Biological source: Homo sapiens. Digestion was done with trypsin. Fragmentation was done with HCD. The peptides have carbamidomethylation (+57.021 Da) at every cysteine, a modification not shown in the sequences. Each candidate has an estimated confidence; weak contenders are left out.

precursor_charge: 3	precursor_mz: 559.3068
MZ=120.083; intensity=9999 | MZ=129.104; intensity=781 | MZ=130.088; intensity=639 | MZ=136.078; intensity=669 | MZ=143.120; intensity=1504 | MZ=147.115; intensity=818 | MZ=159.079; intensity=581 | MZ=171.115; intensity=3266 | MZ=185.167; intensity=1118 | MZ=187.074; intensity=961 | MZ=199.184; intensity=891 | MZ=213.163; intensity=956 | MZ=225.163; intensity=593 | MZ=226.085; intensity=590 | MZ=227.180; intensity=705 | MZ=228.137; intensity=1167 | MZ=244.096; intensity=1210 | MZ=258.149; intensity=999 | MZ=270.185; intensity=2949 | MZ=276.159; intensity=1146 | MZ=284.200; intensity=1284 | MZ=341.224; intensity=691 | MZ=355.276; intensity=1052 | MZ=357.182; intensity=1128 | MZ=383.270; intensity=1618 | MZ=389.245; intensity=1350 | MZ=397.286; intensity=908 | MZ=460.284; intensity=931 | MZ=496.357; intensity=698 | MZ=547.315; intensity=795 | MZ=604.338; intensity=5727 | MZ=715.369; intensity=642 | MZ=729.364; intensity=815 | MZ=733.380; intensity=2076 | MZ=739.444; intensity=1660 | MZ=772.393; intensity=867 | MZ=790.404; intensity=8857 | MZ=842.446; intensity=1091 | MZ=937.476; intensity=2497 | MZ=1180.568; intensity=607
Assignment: VAVILNEFGEGSALEK (near certain)
PTMs: none
Error: +9.4 ppm
Observed mass: 1674.899 Da
Residues whose order the peaks leave open: V1-A2, N6-E7
What each peak is: y1 at 147.115, y2 at 276.159, y3 at 389.245, y4 at 460.284, y5 at 547.315, y6 at 604.338, y7 at 733.380, y8 at 790.404, y9 at 937.476, y11 at 1180.568, b2 at 171.115, b3 at 270.185, b4 at 383.270, b5 at 496.357, b7 at 739.444, y1-H2O at 129.104, y1-NH3 at 130.088, y2-H2O at 258.149, y7-H2O at 715.369, y8-H2O at 772.393, a2 at 143.120, a4 at 355.276, int. SA at 159.079, int. VI-CO at 185.167, int. GE at 187.074, int. IL-CO at 199.184, int. VI at 213.163, int. NE-H2O at 226.085, int. IL at 227.180, int. LN at 228.137, int. NE at 244.096, int. AVI at 284.200, int. ILN at 341.224, int. LNE at 357.182, int. AVIL at 397.286, F immonium at 120.083